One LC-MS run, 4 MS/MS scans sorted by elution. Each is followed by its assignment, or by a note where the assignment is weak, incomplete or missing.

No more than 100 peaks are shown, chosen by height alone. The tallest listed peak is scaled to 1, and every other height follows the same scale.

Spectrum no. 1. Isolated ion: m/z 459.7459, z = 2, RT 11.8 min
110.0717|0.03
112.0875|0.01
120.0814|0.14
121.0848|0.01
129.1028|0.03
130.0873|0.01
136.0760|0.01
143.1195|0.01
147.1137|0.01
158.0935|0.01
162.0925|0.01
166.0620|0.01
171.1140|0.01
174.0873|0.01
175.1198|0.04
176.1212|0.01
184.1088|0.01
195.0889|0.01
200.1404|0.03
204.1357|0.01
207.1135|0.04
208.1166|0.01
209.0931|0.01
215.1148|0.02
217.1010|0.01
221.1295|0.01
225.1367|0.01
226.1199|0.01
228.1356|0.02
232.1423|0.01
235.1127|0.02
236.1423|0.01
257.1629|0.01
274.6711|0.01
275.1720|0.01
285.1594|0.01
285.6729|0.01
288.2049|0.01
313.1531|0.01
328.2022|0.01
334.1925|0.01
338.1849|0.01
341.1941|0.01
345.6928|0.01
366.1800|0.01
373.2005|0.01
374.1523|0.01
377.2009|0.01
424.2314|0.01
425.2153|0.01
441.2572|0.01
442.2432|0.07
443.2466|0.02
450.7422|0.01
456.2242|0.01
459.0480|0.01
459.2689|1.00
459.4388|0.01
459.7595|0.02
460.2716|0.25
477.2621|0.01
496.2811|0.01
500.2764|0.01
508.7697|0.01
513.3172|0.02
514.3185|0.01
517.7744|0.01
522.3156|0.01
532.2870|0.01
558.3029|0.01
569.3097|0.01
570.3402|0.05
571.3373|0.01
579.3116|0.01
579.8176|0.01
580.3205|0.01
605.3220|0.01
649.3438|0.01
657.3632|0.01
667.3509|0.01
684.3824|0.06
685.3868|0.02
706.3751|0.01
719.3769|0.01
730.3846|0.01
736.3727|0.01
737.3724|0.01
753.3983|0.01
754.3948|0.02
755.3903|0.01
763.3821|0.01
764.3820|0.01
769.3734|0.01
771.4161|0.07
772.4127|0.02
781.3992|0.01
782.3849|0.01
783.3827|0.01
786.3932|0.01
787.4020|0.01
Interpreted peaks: 175.1198 (y1); 288.2049 (y2); 513.3172 (y4); 257.1629 (y4 2+); 570.3402 (y5); 285.6729 (y5 2+); 684.3824 (y6); 771.4161 (y7); 158.0935 (y1-NH3); 667.3509 (y6-NH3); 753.3983 (y7-H2O); 754.3948 (y7-NH3); 217.1010 (b2-H2O); 207.1135 (a2); 450.7422 (prec-H2O 2+); 226.1199 (internal PQ); 112.0875 (imm R-NH3); 120.0814 (imm F); 121.0848 (imm F isotope); 176.1212 (y1 isotope); 208.1166 (a2 isotope); 514.3185 (y4 isotope); 685.3868 (y6 isotope); 772.4127 (y7 isotope)
Peptide candidates:
1. FSNGPQIR, 95%
PTMs: none
Monoisotopic mass: 917.4719 Da
Measured neutral mass: 917.477 Da
Further peaks fit a co-eluting peptide: NKPHVNIGTIGHIDHGK, 4+, precursor 460.00. Ions: 147.1137 (y1); 204.1357 (y2); 341.1941 (y3); 456.2242 (y4); 477.2621 (b4); 569.3097 (y5)

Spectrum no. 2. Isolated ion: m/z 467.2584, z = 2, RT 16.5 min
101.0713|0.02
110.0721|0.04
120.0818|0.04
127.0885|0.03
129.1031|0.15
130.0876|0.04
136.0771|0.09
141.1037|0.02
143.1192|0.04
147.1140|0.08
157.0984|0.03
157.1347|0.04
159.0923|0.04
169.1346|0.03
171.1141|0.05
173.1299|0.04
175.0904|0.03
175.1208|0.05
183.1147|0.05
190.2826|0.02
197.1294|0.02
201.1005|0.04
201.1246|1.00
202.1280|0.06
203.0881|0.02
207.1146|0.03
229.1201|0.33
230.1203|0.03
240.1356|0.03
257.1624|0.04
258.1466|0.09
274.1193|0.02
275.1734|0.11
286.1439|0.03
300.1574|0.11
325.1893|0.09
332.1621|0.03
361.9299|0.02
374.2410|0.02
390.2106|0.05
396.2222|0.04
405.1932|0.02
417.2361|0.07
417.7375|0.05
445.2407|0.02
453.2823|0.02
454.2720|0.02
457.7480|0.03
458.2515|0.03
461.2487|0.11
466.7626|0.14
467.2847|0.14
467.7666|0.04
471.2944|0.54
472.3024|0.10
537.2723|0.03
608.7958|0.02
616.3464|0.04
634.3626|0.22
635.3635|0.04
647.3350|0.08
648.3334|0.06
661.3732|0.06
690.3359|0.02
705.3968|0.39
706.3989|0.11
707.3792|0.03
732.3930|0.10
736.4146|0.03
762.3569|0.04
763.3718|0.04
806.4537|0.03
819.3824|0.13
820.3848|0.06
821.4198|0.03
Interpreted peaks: 147.1140 (y1); 275.1734 (y2); 374.2410 (y3); 471.2944 (y4); 634.3626 (y5); 705.3968 (y6); 229.1201 (b2); 300.1574 (b3); 129.1031 (y1-H2O); 130.0876 (y1-NH3); 257.1624 (y2-H2O); 258.1466 (y2-NH3); 453.2823 (y4-H2O); 454.2720 (y4-NH3); 201.1246 (a2); 458.2515 (prec-H2O 2+); 169.1346 (internal PV-CO); 197.1294 (internal PV); 325.1893 (internal PVQ); 332.1621 (internal AYP); 101.0713 (imm Q); 136.0771 (imm Y); 202.1280 (a2 isotope); 472.3024 (y4 isotope); 635.3635 (y5 isotope); 706.3989 (y6 isotope)
Peptide candidates:
1. DLAYPVQK, 95%
PTMs: none
Monoisotopic mass: 932.4967 Da
Measured neutral mass: 932.502 Da

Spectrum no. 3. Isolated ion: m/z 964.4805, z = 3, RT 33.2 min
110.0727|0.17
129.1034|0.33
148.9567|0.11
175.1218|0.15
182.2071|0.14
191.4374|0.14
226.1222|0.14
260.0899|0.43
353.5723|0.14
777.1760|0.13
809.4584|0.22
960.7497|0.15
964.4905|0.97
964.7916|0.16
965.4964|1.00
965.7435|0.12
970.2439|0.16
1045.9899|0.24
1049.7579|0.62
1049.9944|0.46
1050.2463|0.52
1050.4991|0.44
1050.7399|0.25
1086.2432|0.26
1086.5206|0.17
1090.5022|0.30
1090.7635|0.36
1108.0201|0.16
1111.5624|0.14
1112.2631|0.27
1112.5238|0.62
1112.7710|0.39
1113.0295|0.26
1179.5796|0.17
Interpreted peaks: -
Peptide candidates: unassigned
Measured neutral mass: 2890.420 Da

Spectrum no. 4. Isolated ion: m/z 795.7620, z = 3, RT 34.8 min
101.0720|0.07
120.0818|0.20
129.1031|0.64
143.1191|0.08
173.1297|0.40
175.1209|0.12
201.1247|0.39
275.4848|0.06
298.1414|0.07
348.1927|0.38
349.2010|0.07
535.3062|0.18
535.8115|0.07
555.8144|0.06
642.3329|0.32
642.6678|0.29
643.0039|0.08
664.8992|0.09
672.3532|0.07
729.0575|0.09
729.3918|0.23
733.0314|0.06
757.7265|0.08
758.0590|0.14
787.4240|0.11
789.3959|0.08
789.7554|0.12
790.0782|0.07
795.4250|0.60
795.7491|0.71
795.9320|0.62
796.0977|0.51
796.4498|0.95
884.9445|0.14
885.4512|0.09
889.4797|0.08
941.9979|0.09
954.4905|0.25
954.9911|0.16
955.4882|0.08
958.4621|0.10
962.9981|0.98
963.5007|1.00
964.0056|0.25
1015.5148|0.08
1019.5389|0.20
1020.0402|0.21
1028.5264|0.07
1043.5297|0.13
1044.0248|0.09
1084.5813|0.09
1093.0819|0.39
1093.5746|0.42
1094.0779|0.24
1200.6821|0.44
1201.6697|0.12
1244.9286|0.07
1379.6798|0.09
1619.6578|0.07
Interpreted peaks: 175.1209 (y1); 535.3062 (y8 2+); 962.9981 (y16 2+); 1019.5389 (y17 2+); 1093.0819 (y18 2+); 729.0575 (y18 3+); 201.1247 (b2); 348.1927 (b3); 954.4905 (y16-NH3 2+); 173.1297 (a2); 789.7554 (prec-H2O 3+); 790.0782 (prec-NH3 3+); 298.1414 (internal PEA); 120.0818 (imm F); 535.8115 (y8 2+ isotope); 954.9911 (y16-NH3 2+ isotope); 955.4882 (y16-NH3 2+ 2nd isotope); 963.5007 (y16 2+ isotope); 964.0056 (y16 2+ 2nd isotope); 1020.0402 (y17 2+ isotope); 1093.5746 (y18 2+ isotope); 1094.0779 (y18 2+ 2nd isotope)
Peptide candidates:
1. TVFLPEAVWASDRPGREWLR, 90%
PTMs: none
Monoisotopic mass: 2384.2389 Da
Measured neutral mass: 2384.264 Da

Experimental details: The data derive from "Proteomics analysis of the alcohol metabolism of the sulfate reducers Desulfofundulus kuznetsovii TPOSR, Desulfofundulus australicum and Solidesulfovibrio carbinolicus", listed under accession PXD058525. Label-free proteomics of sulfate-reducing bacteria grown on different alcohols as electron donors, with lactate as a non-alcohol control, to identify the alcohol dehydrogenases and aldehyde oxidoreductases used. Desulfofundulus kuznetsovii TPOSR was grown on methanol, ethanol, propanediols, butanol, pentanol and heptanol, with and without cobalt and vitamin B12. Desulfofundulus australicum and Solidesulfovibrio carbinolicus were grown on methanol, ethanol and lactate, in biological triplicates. Experimental condition: material: cells; genotype: wild type; treatment: electron donor: ethanol; dose: 20 mM; medium: sulfate basal medium with cobalt and vitamin B12; time: mid-exponential phase. Digestion enzyme: trypsin. The mass spectrometer used was Orbitrap Exploris 480, with HCD as the fragmentation method.